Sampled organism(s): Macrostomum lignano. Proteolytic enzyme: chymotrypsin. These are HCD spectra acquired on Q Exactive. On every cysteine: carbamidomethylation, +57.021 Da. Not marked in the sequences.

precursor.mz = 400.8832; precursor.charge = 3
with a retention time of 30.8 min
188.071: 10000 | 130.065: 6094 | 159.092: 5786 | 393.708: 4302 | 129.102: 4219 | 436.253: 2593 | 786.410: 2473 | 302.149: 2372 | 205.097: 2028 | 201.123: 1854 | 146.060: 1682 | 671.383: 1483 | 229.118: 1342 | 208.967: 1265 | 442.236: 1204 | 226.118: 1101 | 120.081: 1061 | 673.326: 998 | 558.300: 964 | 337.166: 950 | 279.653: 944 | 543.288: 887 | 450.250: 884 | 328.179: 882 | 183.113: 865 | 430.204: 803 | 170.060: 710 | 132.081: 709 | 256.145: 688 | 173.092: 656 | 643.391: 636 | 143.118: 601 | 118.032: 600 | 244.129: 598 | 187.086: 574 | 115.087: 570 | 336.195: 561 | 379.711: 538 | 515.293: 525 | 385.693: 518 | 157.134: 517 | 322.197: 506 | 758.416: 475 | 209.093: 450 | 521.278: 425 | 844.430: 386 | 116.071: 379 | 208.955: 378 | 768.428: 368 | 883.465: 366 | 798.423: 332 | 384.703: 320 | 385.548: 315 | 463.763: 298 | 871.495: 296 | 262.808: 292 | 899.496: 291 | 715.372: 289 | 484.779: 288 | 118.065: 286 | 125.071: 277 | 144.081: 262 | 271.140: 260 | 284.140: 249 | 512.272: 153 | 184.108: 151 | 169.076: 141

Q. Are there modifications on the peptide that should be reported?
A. Negative.

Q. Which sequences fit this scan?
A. {"IDKGTRDLPW": "high, 99%"}

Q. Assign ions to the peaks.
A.
* 159.092 = Imm-W
* 393.708 = b7++
* 786.410 = b7+
* 302.149 = y2+
* 205.097 = y1+
* 201.123 = a2+
* 671.383 = b6+
* 229.118 = b2+
* 450.250 = b8++
* 430.204 = internal-GTRD
* 643.391 = a6+
* 187.086 = y1-H2O+
* 336.195 = b6++
* 385.693 = y6-NH3++
* 758.416 = a7+
* 844.430 = y7+
* 384.703 = b7-H2O++
* 871.495 = a8+
* 899.496 = b8+
* 284.140 = y2-H2O+

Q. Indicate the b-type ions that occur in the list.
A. b2, b6, b7 and b8.

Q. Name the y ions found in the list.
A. y1, y2 and y7.